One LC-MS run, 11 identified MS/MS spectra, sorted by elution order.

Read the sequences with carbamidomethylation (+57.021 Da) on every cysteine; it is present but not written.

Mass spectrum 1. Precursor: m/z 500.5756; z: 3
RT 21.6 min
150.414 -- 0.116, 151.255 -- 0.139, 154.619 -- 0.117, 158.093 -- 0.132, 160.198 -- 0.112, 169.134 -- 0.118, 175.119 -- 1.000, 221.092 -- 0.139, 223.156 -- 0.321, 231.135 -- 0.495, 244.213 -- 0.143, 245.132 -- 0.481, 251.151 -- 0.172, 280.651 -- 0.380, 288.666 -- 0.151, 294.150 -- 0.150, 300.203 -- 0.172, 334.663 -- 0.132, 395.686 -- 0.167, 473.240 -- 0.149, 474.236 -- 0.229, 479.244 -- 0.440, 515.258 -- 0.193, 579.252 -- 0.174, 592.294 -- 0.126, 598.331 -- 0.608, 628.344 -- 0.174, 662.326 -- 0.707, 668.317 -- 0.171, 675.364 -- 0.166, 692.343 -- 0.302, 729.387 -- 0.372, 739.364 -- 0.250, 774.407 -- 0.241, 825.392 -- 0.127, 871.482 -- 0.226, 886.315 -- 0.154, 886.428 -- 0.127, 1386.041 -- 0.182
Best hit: HITHAM(ox)TLM(ox)QER (99%)
Peak annotations: 175.12 [y1]; 579.25 [y4]; 692.34 [y5]; 251.15 [b2]; 245.13 [b4²⁺]; 280.65 [b5²⁺]; 158.09 [y1-NH3]; 515.26 [y4-CH4SO]; 628.34 [y5-CH4SO]; 729.39 [y6-CH4SO]; 395.69 [b7-H2O²⁺]; 223.16 [a2]; 479.24 [prec-CH4SO³⁺]

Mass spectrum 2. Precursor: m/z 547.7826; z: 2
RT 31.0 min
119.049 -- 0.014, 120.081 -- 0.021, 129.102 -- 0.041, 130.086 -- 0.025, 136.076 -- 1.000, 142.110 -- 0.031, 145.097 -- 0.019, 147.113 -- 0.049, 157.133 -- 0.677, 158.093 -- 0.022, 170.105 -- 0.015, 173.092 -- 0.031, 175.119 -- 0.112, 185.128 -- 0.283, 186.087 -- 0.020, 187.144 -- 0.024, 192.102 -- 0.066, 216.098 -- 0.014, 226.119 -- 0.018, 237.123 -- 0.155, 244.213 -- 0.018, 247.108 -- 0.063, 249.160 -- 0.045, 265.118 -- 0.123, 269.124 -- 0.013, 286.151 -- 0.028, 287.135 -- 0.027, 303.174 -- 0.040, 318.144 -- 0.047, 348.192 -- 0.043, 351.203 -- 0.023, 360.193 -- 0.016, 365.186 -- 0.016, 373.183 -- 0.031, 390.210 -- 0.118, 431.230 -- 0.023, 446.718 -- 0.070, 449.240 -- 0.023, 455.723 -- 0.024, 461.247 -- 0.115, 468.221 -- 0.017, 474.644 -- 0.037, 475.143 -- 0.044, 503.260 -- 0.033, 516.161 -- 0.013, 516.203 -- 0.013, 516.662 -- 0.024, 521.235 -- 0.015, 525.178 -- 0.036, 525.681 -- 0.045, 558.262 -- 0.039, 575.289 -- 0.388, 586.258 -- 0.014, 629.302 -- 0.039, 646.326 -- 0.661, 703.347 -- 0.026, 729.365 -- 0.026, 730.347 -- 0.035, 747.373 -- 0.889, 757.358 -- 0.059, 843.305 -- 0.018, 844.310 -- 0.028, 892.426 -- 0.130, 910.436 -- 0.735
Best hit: ALYTANASQR (99%)
Peak annotations: 175.12 [y1]; 303.17 [y2]; 390.21 [y3]; 461.25 [y4]; 575.29 [y5]; 646.33 [y6]; 747.37 [y7]; 910.44 [y8]; 455.72 [y8²⁺]; 185.13 [b2]; 348.19 [b3]; 449.24 [b4]; 158.09 [y1-NH3]; 286.15 [y2-NH3]; 373.18 [y3-NH3]; 558.26 [y5-NH3]; 629.30 [y6-NH3]; 729.37 [y7-H2O]; 730.35 [y7-NH3]; 365.19 [y7-H2O²⁺]; 892.43 [y8-H2O]; 446.72 [y8-H2O²⁺]; 503.26 [y9-H2O²⁺]; 431.23 [b4-H2O]; 157.13 [a2]; 145.10 [internal TA-CO]; 173.09 [internal TA]; 186.09 [internal AN]; 216.10 [internal SQ]; 237.12 [internal YT-CO]; 247.11 [internal YT-H2O]; 265.12 [internal YT]; 269.12 [internal TAN-H2O]; 287.14 [internal TAN]; 136.08 [imm Y]

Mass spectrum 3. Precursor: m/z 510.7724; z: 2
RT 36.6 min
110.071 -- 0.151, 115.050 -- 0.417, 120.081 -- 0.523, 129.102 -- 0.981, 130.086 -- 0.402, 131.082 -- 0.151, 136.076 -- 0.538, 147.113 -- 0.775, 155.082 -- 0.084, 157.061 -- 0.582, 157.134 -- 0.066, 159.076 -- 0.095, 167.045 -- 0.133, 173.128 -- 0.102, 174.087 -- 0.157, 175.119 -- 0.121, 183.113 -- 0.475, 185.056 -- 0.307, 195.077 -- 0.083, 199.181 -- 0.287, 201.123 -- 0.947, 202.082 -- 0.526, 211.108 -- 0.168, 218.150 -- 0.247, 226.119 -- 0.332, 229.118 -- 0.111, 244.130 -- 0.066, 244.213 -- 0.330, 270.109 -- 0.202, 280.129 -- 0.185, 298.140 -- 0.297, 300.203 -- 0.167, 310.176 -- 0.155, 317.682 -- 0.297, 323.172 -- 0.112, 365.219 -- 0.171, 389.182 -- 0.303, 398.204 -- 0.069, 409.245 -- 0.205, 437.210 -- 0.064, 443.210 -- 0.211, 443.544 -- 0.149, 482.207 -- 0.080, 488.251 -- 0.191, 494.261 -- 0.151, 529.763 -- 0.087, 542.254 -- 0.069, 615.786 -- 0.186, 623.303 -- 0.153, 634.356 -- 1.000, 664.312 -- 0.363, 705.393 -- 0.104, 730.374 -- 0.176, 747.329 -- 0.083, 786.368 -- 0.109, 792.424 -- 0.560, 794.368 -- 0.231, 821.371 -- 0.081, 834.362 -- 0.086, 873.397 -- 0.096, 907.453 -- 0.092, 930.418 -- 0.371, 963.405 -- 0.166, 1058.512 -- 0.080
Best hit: EVSAPQYVK (99%)
Peak annotations: 147.11 [y1]; 409.25 [y3]; 634.36 [y5]; 317.68 [y5²⁺]; 705.39 [y6]; 792.42 [y7]; 229.12 [b2]; 129.10 [y1-H2O]; 130.09 [y1-NH3]; 211.11 [b2-H2O]; 298.14 [b3-H2O]; 201.12 [a2]; 389.18 [internal PQY]; 488.25 [internal PQYV]; 136.08 [imm Y]
Probably co-isolated: SNPGDKGSYEEFAK [z=3] - 202.08 [b2]; 218.15 [y2]; 365.22 [y3]; 494.26 [y4]; 623.30 [y5]; 786.37 [y6]; 873.40 [y7]; 930.42 [y8]; 1058.51 [y9]

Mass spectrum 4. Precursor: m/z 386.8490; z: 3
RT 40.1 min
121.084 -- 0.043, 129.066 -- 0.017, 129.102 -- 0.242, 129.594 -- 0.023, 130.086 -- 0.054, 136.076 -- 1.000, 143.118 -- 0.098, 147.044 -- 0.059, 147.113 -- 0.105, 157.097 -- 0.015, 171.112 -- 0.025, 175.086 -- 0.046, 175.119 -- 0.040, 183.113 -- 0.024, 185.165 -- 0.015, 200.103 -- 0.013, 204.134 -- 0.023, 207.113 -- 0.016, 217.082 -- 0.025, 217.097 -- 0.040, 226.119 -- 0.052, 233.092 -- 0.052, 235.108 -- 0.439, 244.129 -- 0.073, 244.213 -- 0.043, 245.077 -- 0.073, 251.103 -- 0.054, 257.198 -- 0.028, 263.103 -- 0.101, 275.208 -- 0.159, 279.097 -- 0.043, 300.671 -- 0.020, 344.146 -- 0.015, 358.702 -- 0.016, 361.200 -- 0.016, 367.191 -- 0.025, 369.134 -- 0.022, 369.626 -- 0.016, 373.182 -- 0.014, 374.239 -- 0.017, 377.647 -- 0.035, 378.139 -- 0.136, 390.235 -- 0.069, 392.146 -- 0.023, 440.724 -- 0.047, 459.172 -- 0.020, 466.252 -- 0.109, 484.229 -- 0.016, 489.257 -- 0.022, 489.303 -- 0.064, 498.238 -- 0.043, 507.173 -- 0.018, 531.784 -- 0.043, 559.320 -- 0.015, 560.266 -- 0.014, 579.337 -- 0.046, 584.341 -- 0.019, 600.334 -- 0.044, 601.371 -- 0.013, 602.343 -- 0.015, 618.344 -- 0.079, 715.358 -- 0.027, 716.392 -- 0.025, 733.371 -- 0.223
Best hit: YDFDEVDKK (99%)
Peak annotations: 147.11 [y1]; 275.21 [y2]; 390.24 [y3]; 489.30 [y4]; 618.34 [y5]; 733.37 [y6]; 367.19 [y6²⁺]; 440.72 [y7²⁺]; 498.24 [y8²⁺]; 279.10 [b2]; 129.10 [y1-H2O]; 130.09 [y1-NH3]; 257.20 [y2-H2O]; 129.59 [y2-NH3²⁺]; 600.33 [y5-H2O]; 300.67 [y5-H2O²⁺]; 715.36 [y6-H2O]; 251.10 [a2]; 217.08 [internal DE-CO]; 235.11 [internal DF-CO]; 244.13 [internal DK]; 245.08 [internal DE]; 263.10 [internal DF]; 344.15 [internal DEV]; 392.15 [internal FDE]; 459.17 [internal DEVD]; 507.17 [internal DFDE]; 136.08 [imm Y]

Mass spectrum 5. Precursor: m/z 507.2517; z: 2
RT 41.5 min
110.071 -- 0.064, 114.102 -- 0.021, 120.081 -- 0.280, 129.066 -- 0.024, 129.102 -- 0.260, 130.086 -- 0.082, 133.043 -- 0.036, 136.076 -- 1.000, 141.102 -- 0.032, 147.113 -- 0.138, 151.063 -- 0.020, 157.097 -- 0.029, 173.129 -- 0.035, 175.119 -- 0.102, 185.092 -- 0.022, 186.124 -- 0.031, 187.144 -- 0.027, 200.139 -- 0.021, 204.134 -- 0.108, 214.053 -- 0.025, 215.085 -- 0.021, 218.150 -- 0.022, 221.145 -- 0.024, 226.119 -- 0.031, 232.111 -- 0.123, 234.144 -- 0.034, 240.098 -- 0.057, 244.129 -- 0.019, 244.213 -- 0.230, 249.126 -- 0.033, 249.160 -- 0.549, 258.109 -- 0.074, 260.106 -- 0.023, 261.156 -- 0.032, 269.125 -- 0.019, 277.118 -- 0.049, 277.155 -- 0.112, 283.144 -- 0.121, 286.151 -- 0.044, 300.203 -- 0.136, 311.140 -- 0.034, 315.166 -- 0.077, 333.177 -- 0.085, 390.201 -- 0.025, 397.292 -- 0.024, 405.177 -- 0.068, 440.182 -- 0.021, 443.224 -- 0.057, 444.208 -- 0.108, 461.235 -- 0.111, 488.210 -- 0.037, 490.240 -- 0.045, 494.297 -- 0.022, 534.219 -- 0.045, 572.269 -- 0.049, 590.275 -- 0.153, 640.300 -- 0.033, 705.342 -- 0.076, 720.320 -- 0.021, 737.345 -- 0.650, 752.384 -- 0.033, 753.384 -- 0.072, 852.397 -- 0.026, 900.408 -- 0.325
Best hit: IYFEQEGK (99%)
Peak annotations: 147.11 [y1]; 204.13 [y2]; 333.18 [y3]; 461.24 [y4]; 590.28 [y5]; 737.35 [y6]; 900.41 [y7]; 277.16 [b2]; 129.10 [y1-H2O]; 130.09 [y1-NH3]; 186.12 [y2-H2O]; 315.17 [y3-H2O]; 443.22 [y4-H2O]; 444.21 [y4-NH3]; 572.27 [y5-H2O]; 720.32 [y6-NH3]; 249.16 [a2]; 240.10 [internal EQ-H2O]; 249.13 [internal FE-CO]; 258.11 [internal EQ]; 277.12 [internal FE]; 283.14 [internal YF-CO]; 311.14 [internal YF]; 405.18 [internal FEQ]; 440.18 [internal YFE]; 534.22 [internal FEQE]; 120.08 [imm F]; 136.08 [imm Y]

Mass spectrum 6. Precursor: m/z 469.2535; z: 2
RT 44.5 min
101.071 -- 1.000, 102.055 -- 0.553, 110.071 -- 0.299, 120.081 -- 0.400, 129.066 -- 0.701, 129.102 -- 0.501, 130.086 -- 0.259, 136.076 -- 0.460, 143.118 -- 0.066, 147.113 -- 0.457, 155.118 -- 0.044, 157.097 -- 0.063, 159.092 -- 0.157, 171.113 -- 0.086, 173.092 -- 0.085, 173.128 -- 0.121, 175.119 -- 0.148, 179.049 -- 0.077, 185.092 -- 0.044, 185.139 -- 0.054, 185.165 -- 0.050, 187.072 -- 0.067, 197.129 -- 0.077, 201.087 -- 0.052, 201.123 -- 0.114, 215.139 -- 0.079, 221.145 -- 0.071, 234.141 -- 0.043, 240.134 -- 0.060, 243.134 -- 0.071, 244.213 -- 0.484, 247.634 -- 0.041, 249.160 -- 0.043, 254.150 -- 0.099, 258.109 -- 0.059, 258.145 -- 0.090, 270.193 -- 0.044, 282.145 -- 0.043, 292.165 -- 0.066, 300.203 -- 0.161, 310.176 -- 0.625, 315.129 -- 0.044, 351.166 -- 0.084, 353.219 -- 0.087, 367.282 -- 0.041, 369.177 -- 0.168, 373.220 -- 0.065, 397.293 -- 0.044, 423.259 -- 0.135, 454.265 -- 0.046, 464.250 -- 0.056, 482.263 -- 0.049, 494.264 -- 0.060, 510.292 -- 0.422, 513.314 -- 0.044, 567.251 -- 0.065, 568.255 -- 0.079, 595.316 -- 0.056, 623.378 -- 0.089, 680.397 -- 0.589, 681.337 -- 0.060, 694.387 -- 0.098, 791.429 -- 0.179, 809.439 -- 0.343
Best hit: GAEGISIYK (99%)
Peak annotations: 147.11 [y1]; 310.18 [y2]; 423.26 [y3]; 510.29 [y4]; 623.38 [y5]; 680.40 [y6]; 809.44 [y7]; 129.07 [b2]; 258.11 [b3]; 315.13 [b4]; 129.10 [y1-H2O]; 130.09 [y1-NH3]; 292.17 [y2-H2O]; 791.43 [y7-H2O]; 101.07 [a2]; 143.12 [internal GI-CO]; 171.11 [internal GI]; 173.09 [internal AE-CO]; 173.13 [internal IS-CO]; 187.07 [internal EG]; 201.09 [internal AE]; 201.12 [internal IS]; 240.13 [internal GIS-H2O]; 258.15 [internal GIS]; 102.06 [imm E]; 136.08 [imm Y]

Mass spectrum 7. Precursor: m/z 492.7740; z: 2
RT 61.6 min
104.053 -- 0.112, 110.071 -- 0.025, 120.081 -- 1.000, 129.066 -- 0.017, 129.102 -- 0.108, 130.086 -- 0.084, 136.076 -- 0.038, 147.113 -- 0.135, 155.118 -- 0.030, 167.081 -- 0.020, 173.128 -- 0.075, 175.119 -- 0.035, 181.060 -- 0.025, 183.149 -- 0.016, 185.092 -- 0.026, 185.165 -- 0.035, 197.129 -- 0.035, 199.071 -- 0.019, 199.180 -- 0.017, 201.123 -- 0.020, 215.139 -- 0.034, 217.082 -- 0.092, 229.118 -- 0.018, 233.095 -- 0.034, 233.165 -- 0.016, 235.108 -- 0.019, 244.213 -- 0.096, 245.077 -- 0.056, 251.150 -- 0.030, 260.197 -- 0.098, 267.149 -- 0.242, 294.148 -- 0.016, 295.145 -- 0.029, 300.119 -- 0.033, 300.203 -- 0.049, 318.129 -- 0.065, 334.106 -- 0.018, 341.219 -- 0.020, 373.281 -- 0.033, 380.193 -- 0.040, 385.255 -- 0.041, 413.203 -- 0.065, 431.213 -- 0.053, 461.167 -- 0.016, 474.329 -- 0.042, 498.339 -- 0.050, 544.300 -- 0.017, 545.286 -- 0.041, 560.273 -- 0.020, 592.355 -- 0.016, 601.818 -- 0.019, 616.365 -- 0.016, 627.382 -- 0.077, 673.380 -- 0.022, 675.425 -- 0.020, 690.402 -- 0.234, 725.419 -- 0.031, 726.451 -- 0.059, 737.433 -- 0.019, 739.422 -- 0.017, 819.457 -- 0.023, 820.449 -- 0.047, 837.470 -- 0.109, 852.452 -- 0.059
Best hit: FFSETLIK (99%)
Peak annotations: 147.11 [y1]; 260.20 [y2]; 373.28 [y3]; 474.33 [y4]; 690.40 [y6]; 837.47 [y7]; 295.15 [b2]; 129.10 [y1-H2O]; 130.09 [y1-NH3]; 673.38 [y6-NH3]; 819.46 [y7-H2O]; 820.45 [y7-NH3]; 267.15 [a2]; 197.13 [internal TL-H2O]; 199.07 [internal SE-H2O]; 215.14 [internal TL]; 217.08 [internal SE]; 235.11 [internal FS]; 300.12 [internal SET-H2O]; 318.13 [internal SET]; 431.21 [internal SETL]; 120.08 [imm F]

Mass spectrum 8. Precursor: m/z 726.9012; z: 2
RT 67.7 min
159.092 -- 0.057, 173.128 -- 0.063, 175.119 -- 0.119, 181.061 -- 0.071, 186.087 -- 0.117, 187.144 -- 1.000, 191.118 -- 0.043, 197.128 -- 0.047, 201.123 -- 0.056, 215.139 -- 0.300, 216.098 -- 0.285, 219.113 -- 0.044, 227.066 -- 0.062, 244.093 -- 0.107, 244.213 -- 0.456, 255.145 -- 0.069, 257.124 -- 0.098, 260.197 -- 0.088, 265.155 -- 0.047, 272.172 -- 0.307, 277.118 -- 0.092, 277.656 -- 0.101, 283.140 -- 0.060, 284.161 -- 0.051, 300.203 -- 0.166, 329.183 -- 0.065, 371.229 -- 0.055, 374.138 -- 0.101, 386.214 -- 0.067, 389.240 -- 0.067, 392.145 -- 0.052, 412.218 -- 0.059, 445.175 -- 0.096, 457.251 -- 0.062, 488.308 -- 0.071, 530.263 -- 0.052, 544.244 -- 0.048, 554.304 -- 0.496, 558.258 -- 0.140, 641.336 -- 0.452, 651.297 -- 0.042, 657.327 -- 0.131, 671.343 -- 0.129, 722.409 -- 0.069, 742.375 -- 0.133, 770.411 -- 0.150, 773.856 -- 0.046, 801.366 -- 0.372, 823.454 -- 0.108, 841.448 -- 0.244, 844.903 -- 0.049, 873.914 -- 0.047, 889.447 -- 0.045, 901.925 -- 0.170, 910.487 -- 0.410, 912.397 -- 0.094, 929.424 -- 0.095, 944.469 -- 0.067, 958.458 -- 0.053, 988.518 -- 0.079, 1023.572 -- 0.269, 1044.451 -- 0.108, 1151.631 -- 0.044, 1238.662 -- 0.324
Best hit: TISQLSTSFVEIK (99%)
Peak annotations: 260.20 [y2]; 389.24 [y3]; 488.31 [y4]; 722.41 [y6]; 823.45 [y7]; 910.49 [y8]; 1023.57 [y9]; 1151.63 [y10]; 1238.66 [y11]; 215.14 [b2]; 371.23 [y3-H2O]; 197.13 [b2-H2O]; 284.16 [b3-H2O]; 412.22 [b4-H2O]; 187.14 [a2]; 329.18 [internal ISQ]

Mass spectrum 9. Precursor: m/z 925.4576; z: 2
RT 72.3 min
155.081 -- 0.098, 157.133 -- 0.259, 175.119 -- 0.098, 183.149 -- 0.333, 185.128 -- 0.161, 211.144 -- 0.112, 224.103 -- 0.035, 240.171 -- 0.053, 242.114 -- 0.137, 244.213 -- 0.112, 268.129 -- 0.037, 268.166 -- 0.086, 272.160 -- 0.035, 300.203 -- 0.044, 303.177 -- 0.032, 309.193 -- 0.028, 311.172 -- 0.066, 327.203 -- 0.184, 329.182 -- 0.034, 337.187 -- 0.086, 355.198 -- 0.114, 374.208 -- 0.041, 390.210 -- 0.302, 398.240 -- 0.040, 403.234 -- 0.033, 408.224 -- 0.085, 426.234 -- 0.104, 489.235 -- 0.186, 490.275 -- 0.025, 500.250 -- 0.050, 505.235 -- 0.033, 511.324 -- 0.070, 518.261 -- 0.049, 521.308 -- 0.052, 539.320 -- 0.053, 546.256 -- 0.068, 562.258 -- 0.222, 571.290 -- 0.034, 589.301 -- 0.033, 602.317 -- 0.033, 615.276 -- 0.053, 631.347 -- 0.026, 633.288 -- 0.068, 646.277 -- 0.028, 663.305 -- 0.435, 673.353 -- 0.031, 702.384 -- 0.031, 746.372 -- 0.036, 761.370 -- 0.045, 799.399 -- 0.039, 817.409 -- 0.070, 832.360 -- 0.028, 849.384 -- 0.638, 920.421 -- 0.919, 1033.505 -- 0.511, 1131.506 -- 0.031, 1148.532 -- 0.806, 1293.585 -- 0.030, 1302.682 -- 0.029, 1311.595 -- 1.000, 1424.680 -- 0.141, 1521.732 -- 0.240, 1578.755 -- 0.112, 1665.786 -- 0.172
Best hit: ALSGPIYDIAWTGDSQR (99%)
Peak annotations: 175.12 [y1]; 303.18 [y2]; 390.21 [y3]; 505.24 [y4]; 562.26 [y5]; 663.31 [y6]; 849.38 [y7]; 920.42 [y8]; 1033.51 [y9]; 1148.53 [y10]; 1311.60 [y11]; 1424.68 [y12]; 1521.73 [y13]; 761.37 [y13²⁺]; 1578.76 [y14]; 1665.79 [y15]; 185.13 [b2]; 272.16 [b3]; 329.18 [b4]; 426.23 [b5]; 539.32 [b6]; 702.38 [b7]; 817.41 [b8]; 646.28 [y6-NH3]; 832.36 [y7-NH3]; 1131.51 [y10-NH3]; 1293.59 [y11-H2O]; 311.17 [b4-H2O]; 408.22 [b5-H2O]; 521.31 [b6-H2O]; 799.40 [b8-H2O]; 157.13 [a2]; 398.24 [a5]; 511.32 [a6]; 155.08 [internal GP]; 183.15 [internal PI-CO]; 211.14 [internal PI]; 224.10 [internal SGP-H2O]; 242.11 [internal SGP]; 268.17 [internal GPI]; 355.20 [internal LSGP]; 374.21 [internal PIY]; 489.24 [internal PIYD]; 602.32 [internal PIYDI]; 673.35 [internal PIYDIA]

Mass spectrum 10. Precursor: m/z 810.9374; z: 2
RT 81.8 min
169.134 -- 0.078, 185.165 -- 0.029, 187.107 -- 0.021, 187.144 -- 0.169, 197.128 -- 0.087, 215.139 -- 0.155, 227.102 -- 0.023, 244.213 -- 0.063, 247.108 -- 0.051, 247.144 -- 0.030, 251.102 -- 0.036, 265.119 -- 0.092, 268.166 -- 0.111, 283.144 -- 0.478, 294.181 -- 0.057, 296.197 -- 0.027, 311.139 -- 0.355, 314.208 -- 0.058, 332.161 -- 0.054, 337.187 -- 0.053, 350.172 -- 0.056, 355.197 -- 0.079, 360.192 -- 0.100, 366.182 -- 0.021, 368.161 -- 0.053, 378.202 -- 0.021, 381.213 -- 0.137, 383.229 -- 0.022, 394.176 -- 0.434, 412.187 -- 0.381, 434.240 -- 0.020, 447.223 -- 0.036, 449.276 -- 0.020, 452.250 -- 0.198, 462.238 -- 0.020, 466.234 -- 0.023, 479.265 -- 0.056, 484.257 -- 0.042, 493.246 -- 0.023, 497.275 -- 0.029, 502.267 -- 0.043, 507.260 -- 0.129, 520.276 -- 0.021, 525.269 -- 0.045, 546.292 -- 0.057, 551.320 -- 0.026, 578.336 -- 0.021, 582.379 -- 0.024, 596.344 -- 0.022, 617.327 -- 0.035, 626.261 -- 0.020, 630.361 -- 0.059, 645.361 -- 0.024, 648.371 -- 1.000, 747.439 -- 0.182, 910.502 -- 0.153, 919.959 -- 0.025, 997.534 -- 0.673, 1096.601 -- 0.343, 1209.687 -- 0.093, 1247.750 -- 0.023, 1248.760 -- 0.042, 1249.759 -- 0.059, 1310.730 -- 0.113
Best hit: FYTLVSYVPVASFK (99%)
Peak annotations: 294.18 [y2]; 381.21 [y3]; 452.25 [y4]; 551.32 [y5]; 648.37 [y6]; 747.44 [y7]; 910.50 [y8]; 997.53 [y9]; 1096.60 [y10]; 1209.69 [y11]; 1310.73 [y12]; 311.14 [b2]; 412.19 [b3]; 525.27 [b4]; 434.24 [y4-H2O]; 630.36 [y6-H2O]; 596.34 [y11-H2O²⁺]; 394.18 [b3-H2O]; 507.26 [b4-H2O]; 283.14 [a2]; 497.28 [a4]; 169.13 [internal VP-CO]; 187.11 [internal VS]; 187.14 [internal TL-CO]; 197.13 [internal VP]; 215.14 [internal TL]; 247.11 [internal YT-H2O]; 251.10 [internal SY]; 265.12 [internal YT]; 268.17 [internal PVA]; 296.20 [internal VPV]; 314.21 [internal TLV]; 332.16 [internal VSY-H2O]; 350.17 [internal VSY]; 355.20 [internal PVAS]; 360.19 [internal YVP]; 378.20 [internal YTL]; 447.22 [internal SYVP]; 502.27 [internal PVASF]

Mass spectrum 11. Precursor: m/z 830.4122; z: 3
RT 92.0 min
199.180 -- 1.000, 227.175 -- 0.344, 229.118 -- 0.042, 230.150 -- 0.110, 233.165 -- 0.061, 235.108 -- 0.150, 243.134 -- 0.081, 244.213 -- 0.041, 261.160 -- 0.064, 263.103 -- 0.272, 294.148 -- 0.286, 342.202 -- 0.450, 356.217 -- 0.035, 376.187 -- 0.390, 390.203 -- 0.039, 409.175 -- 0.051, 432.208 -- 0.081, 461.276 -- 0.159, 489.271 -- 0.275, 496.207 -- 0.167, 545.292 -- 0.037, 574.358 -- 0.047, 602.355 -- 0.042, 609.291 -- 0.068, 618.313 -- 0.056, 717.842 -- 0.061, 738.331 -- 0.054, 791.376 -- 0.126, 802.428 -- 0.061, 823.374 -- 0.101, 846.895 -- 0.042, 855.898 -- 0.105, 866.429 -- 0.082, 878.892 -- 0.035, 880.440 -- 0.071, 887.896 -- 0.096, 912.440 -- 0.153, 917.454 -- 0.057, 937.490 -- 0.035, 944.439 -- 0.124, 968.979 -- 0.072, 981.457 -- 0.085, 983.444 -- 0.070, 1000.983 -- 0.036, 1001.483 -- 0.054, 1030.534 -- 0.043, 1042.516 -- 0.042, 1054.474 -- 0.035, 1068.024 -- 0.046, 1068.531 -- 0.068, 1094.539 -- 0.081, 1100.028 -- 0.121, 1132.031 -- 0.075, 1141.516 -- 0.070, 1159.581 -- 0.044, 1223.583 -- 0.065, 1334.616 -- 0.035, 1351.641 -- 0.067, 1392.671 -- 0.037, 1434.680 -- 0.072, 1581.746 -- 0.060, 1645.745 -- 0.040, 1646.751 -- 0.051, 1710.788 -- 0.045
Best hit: LIDFIIEFM(ox)QEIDKEISDM(ox)K (99%)
Peak annotations: 294.15 [y2]; 409.18 [y3]; 496.21 [y4]; 609.29 [y5]; 738.33 [y6]; 866.43 [y7]; 981.46 [y8]; 1094.54 [y9]; 1223.58 [y10]; 1351.64 [y11]; 1645.75 [y13]; 823.37 [y13²⁺]; 887.90 [y14²⁺]; 944.44 [y15²⁺]; 1000.98 [y16²⁺]; 1132.03 [y18²⁺]; 227.18 [b2]; 342.20 [b3]; 489.27 [b4]; 602.36 [b5]; 230.15 [y2-CH4SO]; 432.21 [y4-CH4SO]; 545.29 [y5-CH4SO]; 802.43 [y7-CH4SO]; 917.45 [y8-CH4SO]; 1159.58 [y10-CH4SO]; 1334.62 [y11-NH3]; 1434.68 [y12-CH4SO]; 1581.75 [y13-CH4SO]; 791.38 [y13-CH4SO²⁺]; 1710.79 [y14-CH4SO]; 855.90 [y14-CH4SO²⁺]; 878.89 [y14-H2O²⁺]; 912.44 [y15-CH4SO²⁺]; 968.98 [y16-CH4SO²⁺]; 1100.03 [y18-CH4SO²⁺]; 199.18 [a2]; 461.28 [a4]; 574.36 [a5]; 229.12 [internal ID]; 233.17 [internal FI-CO]; 235.11 [internal DF-CO]; 243.13 [internal IE]; 261.16 [internal FI]; 263.10 [internal DF]; 356.22 [internal IIE]; 376.19 [internal IDF]; 390.20 [internal IEF]; 1001.48 [y16²⁺ 13C]; 1646.75 [y13 13C]

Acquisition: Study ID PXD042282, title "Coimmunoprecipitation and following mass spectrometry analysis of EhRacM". Sample source (organism): Entamoeba histolytica HM-1:IMSS. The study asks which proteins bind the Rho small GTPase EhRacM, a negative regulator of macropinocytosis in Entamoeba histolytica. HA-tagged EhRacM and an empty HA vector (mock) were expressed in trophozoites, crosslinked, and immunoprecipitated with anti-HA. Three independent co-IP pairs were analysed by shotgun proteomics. DSP crosslinking, anti-HA agarose immunoprecipitation, HA-peptide elution; SP3 cleanup, reduction/alkylation, on-bead trypsin digestion; nanoLC C18 reverse-phase, Orbitrap Fusion Lumos DDA with HCD; Mascot/Scaffold search. Sample details: strain: HM-1:IMSS; material: trophozoites; genotype: empty vector (pEhEx-HA mock); treatment: DSP crosslinking; medium: BIS medium; extract: anti-HA co-immunoprecipitation eluate. Peptides were produced with trypsin as the protease. Instrument = Orbitrap Fusion Lumos.